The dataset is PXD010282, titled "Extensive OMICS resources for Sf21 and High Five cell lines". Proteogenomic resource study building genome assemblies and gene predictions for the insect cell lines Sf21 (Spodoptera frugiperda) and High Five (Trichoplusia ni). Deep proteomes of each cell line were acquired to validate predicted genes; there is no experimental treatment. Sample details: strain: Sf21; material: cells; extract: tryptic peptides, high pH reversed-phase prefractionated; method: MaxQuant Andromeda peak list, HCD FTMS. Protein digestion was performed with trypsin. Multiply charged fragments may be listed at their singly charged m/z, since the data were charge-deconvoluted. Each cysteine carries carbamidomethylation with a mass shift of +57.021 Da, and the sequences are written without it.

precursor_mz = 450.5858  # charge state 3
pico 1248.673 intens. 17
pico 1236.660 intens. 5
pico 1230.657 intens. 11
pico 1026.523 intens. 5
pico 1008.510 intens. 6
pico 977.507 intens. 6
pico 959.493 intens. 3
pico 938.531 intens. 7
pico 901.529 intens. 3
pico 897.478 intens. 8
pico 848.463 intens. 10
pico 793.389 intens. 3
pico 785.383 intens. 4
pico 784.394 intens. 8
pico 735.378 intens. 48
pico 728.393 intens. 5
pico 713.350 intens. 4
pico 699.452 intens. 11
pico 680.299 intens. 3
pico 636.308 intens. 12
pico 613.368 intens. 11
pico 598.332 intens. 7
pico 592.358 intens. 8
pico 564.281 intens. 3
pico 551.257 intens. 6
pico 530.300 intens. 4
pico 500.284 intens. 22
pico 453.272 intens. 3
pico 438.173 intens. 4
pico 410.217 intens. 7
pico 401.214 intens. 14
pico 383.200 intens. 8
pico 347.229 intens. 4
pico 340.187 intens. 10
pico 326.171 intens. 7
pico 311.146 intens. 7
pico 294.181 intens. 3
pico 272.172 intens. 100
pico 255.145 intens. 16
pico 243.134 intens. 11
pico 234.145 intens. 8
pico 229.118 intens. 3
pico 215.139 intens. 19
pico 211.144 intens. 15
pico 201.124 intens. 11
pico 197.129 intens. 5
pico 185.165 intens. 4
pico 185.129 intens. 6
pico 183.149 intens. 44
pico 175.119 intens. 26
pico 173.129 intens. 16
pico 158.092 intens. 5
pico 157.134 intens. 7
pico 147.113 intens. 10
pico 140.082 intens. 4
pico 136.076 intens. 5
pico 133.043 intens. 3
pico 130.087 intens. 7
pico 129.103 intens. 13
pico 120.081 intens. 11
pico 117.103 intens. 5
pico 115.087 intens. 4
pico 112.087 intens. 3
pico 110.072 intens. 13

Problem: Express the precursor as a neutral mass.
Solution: Computed: 1348.736 Da. Method: (m/z − 1.00728) × 3.

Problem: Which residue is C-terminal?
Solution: Lysine (K)

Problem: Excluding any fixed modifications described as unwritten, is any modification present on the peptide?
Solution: Modifications to report: none.

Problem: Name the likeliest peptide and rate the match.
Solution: IPIEIADNHISK (secure)

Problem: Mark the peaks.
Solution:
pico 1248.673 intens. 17 ?
pico 1236.660 intens. 5 y11
pico 1230.657 intens. 11 ?
pico 1026.523 intens. 5 y9
pico 1008.510 intens. 6 y9-18
pico 977.507 intens. 6 ?
pico 959.493 intens. 3 ?
pico 938.531 intens. 7 ?
pico 901.529 intens. 3 ?
pico 897.478 intens. 8 y8
pico 848.463 intens. 10 ?
pico 793.389 intens. 3 ?
pico 785.383 intens. 4 ?
pico 784.394 intens. 8 y7
pico 735.378 intens. 48 ?
pico 728.393 intens. 5 ?
pico 713.350 intens. 4 ?
pico 699.452 intens. 11 ?
pico 680.299 intens. 3 ?
pico 636.308 intens. 12 ?
pico 613.368 intens. 11 ?
pico 598.332 intens. 7 y5
pico 592.358 intens. 8 ?
pico 564.281 intens. 3 ?
pico 551.257 intens. 6 ?
pico 530.300 intens. 4 ?
pico 500.284 intens. 22 ?
pico 453.272 intens. 3 b4
pico 438.173 intens. 4 ADNH internal
pico 410.217 intens. 7 ?
pico 401.214 intens. 14 ?
pico 383.200 intens. 8 ?
pico 347.229 intens. 4 y3
pico 340.187 intens. 10 PIE internal
pico 326.171 intens. 7 ?
pico 311.146 intens. 7 ?
pico 294.181 intens. 3 ?
pico 272.172 intens. 100 ?
pico 255.145 intens. 16 ?
pico 243.134 intens. 11 ?
pico 234.145 intens. 8 y2
pico 229.118 intens. 3 ?
pico 215.139 intens. 19 ?
pico 211.144 intens. 15 b2
pico 201.124 intens. 11 ?
pico 197.129 intens. 5 ?
pico 185.165 intens. 4 ?
pico 185.129 intens. 6 ?
pico 183.149 intens. 44 a2
pico 175.119 intens. 26 ?
pico 173.129 intens. 16 ?
pico 158.092 intens. 5 ?
pico 157.134 intens. 7 ?
pico 147.113 intens. 10 y1
pico 140.082 intens. 4 ?
pico 136.076 intens. 5 ?
pico 133.043 intens. 3 ?
pico 130.087 intens. 7 y1-17
pico 129.103 intens. 13 y1-18
pico 120.081 intens. 11 ?
pico 117.103 intens. 5 ?
pico 115.087 intens. 4 ?
pico 112.087 intens. 3 ?
pico 110.072 intens. 13 imm H

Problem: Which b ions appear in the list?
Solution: b2 and b4.

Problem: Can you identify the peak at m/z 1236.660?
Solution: That's y11 at m/z 1236.660, in other words the last 11 residues (PIEIADNHISK), charge 1+.

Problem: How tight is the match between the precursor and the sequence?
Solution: m/z calculated: 450.5856. Resulting error: +0.4 ppm.